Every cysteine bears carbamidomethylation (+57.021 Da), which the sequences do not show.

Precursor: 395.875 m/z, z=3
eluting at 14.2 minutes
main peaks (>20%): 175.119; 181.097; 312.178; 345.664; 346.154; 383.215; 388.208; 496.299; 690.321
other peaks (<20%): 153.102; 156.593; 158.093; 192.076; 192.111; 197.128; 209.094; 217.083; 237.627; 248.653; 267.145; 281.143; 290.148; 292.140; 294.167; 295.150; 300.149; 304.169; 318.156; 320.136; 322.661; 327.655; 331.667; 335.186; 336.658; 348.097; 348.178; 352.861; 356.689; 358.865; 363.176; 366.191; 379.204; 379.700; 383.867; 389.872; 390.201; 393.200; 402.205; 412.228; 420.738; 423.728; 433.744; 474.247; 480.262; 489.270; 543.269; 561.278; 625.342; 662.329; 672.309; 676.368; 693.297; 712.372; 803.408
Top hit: MDKSVELAHR
Estimated confidence: weak
Alternatives: MDKVSELAHR (very weak)
Two adjacent residues could be the other way round.
Neutral mass: 1184.603 Da
Interpreted peaks, taking the likeliest candidate: 383.215: y3, 175.119: y1, 312.178: y2, 496.299: y4, 690.321: b6, 345.664: b6^2, 192.111: y3^2, 672.309: b6-18, 156.593: y2^2, 389.872: precursor-18^3, 561.278: b5, 281.143: b5^2, 248.653: y4^2, 366.191: y3-17, 336.658: b6-18^2, 390.201: precursor-17^3, 402.205: b7^2, 295.150: y2-17, 625.342: y5, 543.269: b5-18, 158.093: y1-17, 803.408: b7, 393.200: b7-18^2, 294.167: y2-18, 304.169: y5-18^2

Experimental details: Source organism: Mus musculus. Enzyme used for proteolysis: trypsin. Fragmentation by HCD; spectra measured on Q Exactive HF.